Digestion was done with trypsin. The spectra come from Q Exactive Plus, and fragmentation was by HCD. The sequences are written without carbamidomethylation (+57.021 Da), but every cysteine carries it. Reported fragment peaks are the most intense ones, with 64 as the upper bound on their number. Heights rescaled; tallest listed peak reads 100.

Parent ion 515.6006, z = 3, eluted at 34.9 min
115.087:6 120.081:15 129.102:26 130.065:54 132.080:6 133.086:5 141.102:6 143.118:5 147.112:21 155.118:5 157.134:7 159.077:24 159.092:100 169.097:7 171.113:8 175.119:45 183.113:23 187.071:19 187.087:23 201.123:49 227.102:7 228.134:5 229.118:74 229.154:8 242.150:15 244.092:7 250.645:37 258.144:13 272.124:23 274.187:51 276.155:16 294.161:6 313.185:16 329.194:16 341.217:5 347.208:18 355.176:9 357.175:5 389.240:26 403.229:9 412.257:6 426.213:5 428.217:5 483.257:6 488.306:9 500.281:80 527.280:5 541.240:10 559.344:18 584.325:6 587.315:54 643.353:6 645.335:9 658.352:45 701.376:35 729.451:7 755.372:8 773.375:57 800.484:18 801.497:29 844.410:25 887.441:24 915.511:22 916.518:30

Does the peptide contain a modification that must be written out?
Nope.

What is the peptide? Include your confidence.
KAFPAWADASPEVR (99%)

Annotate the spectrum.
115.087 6 unassigned
120.081 15 imm. F
129.102 26 unassigned
130.065 54 unassigned
132.080 6 unassigned
133.086 5 unassigned
141.102 6 int. PA-CO
143.118 5 unassigned
147.112 21 unassigned
155.118 5 unassigned
157.134 7 unassigned
159.077 24 int. AS
159.092 100 imm. W
169.097 7 int. PA
171.113 8 unassigned
175.119 45 y1
183.113 23 b2-NH3
187.071 19 int. AD
187.087 23 unassigned
201.123 49 int. EV-CO
227.102 7 int. PE
228.134 5 unassigned
229.118 74 int. EV
229.154 8 unassigned
242.150 15 unassigned
244.092 7 unassigned
250.645 37 y4++
258.144 13 unassigned
272.124 23 unassigned
274.187 51 y2
276.155 16 unassigned
294.161 6 y5++
313.185 16 unassigned
329.194 16 b3-H2O
341.217 5 unassigned
347.208 18 b3
355.176 9 int. PAW
357.175 5 unassigned
389.240 26 unassigned
403.229 9 y3
412.257 6 unassigned
426.213 5 int. PAWA
428.217 5 unassigned
483.257 6 y4-NH3
488.306 9 unassigned
500.281 80 y4
527.280 5 unassigned
541.240 10 int. PAWAD
559.344 18 unassigned
584.325 6 unassigned
587.315 54 y5
643.353 6 unassigned
645.335 9 unassigned
658.352 45 y6
701.376 35 b6
729.451 7 unassigned
755.372 8 y7-H2O
773.375 57 y7
800.484 18 unassigned
801.497 29 unassigned
844.410 25 y8
887.441 24 b8
915.511 22 unassigned
916.518 30 unassigned

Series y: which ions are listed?
y1, y2, y3, y4, y5, y6, y7 and y8.